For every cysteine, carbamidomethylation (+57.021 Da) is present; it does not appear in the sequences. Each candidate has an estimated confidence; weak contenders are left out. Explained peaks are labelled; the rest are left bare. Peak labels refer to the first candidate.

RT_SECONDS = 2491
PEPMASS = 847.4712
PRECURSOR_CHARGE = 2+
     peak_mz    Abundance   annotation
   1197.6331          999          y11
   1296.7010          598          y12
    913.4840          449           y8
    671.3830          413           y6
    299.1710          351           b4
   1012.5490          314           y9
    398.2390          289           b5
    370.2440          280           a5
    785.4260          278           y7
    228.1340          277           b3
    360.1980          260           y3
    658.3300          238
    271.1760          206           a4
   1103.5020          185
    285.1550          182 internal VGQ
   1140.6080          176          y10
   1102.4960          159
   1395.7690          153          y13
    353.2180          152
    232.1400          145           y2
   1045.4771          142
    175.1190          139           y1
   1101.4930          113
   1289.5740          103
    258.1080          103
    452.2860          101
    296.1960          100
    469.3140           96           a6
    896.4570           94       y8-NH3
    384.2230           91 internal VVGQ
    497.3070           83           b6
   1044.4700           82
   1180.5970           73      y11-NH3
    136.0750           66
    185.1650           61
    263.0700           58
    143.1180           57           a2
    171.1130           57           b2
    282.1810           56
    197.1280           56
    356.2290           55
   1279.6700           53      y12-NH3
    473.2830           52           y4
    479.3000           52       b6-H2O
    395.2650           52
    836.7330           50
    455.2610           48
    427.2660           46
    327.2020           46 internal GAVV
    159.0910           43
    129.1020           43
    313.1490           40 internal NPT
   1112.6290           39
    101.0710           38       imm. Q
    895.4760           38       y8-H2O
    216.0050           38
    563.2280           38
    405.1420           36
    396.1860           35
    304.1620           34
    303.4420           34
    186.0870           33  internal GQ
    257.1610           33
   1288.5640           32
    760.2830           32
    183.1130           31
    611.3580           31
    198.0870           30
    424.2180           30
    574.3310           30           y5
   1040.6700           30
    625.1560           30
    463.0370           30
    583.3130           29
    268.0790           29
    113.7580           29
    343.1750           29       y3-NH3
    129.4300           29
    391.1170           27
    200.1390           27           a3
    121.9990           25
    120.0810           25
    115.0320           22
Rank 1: GLGAVVGQVQNPTIQGR
Reliability: very strong, 99%
Lower-ranked matches: -
Elemental formula: C72H124N24O23; Monoisotopic mass: 1692.9271 Da; Mass error: +0.4 ppm; Bond coverage: 15 of 16; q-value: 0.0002; Protein: Putative diacylated glycolipid transporter LprF (lprF, P9WK47); Position in protein: 161-177; Species: Mycobacterium tuberculosis; Measured neutral mass: 1692.928 Da; Residues the ladder does not order: G1-L2
Probable co-eluting peptide: AADM(ox)WGPSSDPAWER, charge 2, m/z 846.36; its peaks: b3 258.1080, y2 304.1620, b4 405.1420, y5 658.3300, y9 1044.4700, y10 1101.4930

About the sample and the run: The study's record names Homo sapiens and Mycobacterium tuberculosis H37Rv. Proof-of-concept study testing whether pulmonary tuberculosis can be diagnosed from exhaled breath condensate (EBC) by detecting Mycobacterium tuberculosis lipids, lipoarabinomannan and proteins. Label-free proteomics compared individual EBCs from smear-positive adult TB patients and culture- or smear-positive children with healthy adults, healthy children and adults with bacterial pneumonia, and followed some children during anti-TB treatment. The sample: material: exhaled breath condensate; extract: total protein, trypsin digest. Proteolytic enzyme: trypsin. Spectra were acquired on Q Exactive HF-X.